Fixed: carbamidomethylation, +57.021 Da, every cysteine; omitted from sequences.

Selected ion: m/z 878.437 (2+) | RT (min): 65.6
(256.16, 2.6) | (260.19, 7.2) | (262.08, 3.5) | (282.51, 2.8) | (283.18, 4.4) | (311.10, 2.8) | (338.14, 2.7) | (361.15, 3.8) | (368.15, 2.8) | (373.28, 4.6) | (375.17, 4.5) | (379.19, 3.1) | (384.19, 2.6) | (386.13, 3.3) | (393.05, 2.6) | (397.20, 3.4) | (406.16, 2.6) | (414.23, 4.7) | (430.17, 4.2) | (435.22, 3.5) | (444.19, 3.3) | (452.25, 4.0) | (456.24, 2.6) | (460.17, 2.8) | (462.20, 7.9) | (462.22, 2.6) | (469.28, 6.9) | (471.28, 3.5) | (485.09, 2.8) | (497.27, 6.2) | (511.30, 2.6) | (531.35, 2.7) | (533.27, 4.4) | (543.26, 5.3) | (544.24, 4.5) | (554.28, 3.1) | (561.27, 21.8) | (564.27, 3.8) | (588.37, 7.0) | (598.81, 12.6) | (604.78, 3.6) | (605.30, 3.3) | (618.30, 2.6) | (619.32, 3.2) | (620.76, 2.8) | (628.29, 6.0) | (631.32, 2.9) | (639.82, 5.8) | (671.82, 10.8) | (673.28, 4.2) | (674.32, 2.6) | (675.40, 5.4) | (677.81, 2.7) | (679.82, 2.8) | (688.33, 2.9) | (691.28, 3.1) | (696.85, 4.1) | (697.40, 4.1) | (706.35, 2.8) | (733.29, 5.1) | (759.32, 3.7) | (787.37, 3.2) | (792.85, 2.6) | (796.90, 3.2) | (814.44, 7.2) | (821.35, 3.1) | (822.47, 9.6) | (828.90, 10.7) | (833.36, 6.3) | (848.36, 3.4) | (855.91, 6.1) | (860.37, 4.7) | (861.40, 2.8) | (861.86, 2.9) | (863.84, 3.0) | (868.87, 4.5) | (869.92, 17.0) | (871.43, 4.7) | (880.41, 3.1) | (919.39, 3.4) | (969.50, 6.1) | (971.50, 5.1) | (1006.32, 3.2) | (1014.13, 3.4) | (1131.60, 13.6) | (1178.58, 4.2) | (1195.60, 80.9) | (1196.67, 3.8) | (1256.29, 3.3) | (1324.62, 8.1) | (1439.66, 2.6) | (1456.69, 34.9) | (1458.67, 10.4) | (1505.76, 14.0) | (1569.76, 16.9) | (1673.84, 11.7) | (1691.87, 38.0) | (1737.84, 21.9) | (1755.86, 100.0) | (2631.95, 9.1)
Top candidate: VSINM[Oxidation]PEM[Oxidation]FSSQILK
Confidence: 0.99
Other possibilities: none in contention
Mods: oxidation on M5 and oxidation on M8; Chemical formula: C76H126N18O25S2; Share of listed intensity explained: 54%; Backbone bonds with an ion: 11 of 14
Fragment ions:
* 260.19 = y2
* 373.28 = y3
* 588.37 = y5
* 675.40 = y6
* 822.47 = y7
* 969.50 = y8
* 1195.60 = y10
* 671.82 = y11²⁺
* 1456.69 = y12
* 1569.76 = y13
* 828.90 = y14²⁺
* 414.23 = b4
* 561.27 = b5
* 787.37 = b7
* 1178.58 = y10-NH3
* 1324.62 = y11-H2O
* 639.82 = y11-CH4SO²⁺
* 1439.66 = y12-NH3
* 1505.76 = y13-CH4SO
* 796.90 = y14-CH4SO²⁺
* 397.20 = b4-NH3
* 543.26 = b5-H2O
* 544.24 = b5-NH3
* 533.27 = a5
* 869.92 = precursor-NH3²⁺
* 1755.86 = precursor
* 375.17 = int(INM[Oxidation])
* 462.20 = int(SINM[Oxidation])

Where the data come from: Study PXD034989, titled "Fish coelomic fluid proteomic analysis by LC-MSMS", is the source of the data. Digestion enzyme: trypsin. MS used: timsTOF Pro.